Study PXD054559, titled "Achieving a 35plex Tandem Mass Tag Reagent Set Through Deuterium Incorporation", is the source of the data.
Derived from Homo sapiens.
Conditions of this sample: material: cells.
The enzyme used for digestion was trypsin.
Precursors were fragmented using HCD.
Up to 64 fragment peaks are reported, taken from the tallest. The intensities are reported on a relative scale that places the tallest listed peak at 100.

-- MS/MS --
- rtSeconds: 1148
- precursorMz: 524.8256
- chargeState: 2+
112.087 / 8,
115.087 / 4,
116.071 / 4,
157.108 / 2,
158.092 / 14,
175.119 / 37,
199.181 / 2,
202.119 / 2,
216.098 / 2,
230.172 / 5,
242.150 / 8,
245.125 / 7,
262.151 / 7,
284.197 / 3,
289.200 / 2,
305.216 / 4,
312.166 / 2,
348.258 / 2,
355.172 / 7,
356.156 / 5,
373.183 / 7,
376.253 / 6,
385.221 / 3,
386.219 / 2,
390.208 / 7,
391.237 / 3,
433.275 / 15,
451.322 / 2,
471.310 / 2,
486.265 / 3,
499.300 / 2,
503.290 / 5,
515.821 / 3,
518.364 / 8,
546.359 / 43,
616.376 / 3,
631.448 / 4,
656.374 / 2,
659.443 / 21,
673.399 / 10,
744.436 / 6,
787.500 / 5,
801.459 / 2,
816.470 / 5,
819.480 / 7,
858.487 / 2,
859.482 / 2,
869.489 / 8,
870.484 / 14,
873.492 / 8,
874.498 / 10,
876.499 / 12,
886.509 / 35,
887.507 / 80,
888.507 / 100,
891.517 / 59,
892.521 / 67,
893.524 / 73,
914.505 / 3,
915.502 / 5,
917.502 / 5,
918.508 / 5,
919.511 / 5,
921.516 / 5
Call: (+304.21)-AGLLQSR
Estimated probability: 0.70
Other contenders: (+304.21)-AGLIQSR (0.30)
Fragment matches (best match): 112.087 [R-NH3 immonium], 157.108 [y1-H2O], 158.092 [y1-NH3], 175.119 [y1], 245.125 [y2-NH3], 262.151 [y2], 284.197 [internal GLL], 305.216 [whole tag], 348.258 [a1], 373.183 [y3-NH3], 376.253 [b1], 390.208 [y3], 433.275 [b2], 486.265 [y4-NH3], 503.290 [y4], 515.821 [precursor-H2O 2+], 518.364 [a3], 546.359 [b3], 616.376 [y5], 631.448 [a4], 656.374 [y6-NH3], 659.443 [b4], 673.399 [y6], 787.500 [b5]